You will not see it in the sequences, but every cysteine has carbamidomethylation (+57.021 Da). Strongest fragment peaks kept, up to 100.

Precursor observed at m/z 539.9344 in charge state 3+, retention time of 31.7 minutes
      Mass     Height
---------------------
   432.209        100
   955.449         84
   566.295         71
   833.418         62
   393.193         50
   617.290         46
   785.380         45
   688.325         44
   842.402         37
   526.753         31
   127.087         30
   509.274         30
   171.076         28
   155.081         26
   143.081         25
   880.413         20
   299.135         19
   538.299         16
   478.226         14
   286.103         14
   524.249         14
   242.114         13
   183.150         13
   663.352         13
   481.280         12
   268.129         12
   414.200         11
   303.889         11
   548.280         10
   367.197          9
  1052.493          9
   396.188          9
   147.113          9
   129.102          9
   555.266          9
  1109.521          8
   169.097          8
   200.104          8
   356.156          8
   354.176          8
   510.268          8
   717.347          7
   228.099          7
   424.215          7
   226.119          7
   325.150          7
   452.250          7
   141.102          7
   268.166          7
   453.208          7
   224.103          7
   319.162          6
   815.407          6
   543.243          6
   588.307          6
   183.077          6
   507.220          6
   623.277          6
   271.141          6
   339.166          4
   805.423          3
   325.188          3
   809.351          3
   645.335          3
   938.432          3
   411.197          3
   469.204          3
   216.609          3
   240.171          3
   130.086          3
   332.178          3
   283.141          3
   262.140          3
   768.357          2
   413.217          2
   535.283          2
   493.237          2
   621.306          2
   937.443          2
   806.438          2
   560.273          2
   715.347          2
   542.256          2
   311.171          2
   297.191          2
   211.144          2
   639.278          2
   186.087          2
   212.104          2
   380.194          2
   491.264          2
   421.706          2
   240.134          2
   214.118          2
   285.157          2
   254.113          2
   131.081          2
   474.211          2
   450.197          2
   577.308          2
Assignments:
GP-28 internal	127.087
y(1)-18	129.102
y(1)-17	130.086
PA-28 internal	141.102
a(2)	143.081
y(1)	147.113
GP internal	155.081
PA internal	169.097
b(2)	171.076
PI-28 internal	183.150
GQ internal	186.087
PI internal	211.144
a(3)	214.118
y(4)^2	216.609
b(3)-18	224.103
AGP internal	226.119
b(3)	242.114
y(2)	262.140
GPP[Oxidation] internal	268.129
GPI internal	268.166
a(4)	271.141
GPAG internal	283.141
P[Oxidation]GD internal	286.103
b(4)	299.135
y(3)	319.162
GPP[Oxidation]G internal	325.150
GPIG internal	325.188
P[Oxidation]AGP internal	339.166
PAGQ internal	354.176
GQP[Oxidation]G internal	356.156
y(8)^2	393.193
b(5)	396.188
y(4)-18	414.200
y(9)^2	421.706
y(4)	432.209
P[Oxidation]AGPI internal	452.250
y(10)^2	478.226
a(6)	481.280
b(6)-18	491.264
b(6)	509.274
P[Oxidation]GPAGQ internal	524.249
y(11)^2	526.753
a(7)	538.299
y(5)-18	542.256
y(5)-17	543.243
b(7)-18	548.280
y(12)^2	555.266
y(5)	560.273
b(7)	566.295
y(6)	617.290
b(8)-18	645.335
b(8)	663.352
y(7)	688.325
y(8)-17	768.357
y(8)	785.380
a(10)	805.423
b(10)-18	815.407
b(10)	833.418
y(9)	842.402
y(10)-18	937.443
y(10)-17	938.432
y(10)	955.449
y(11)	1052.493
y(12)	1109.521
Rank 1: GP[Oxidation]AGPIGPP[Oxidation]GPAGQP[Oxidation]GDK, probability 65% or other, probability 35%
Precursor neutral mass: 1616.781 Da

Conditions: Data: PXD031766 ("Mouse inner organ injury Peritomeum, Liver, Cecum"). The sample comes from Mus musculus. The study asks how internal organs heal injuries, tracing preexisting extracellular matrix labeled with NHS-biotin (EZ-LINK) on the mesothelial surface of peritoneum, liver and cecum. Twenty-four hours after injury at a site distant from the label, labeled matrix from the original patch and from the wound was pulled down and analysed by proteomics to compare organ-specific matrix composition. Sample conditions: strain: C57BL/6J; genotype: wild type; material: peritoneum; site: distant wound; treatment: surface matrix labeling with NHS-biotin and distant injury; time: 24 hours post injury; extract: streptavidin pulldown of biotin-labeled matrix. Proteins were cut into peptides with trypsin. Peptides were fragmented with HCD and the spectra were recorded on Q Exactive HF.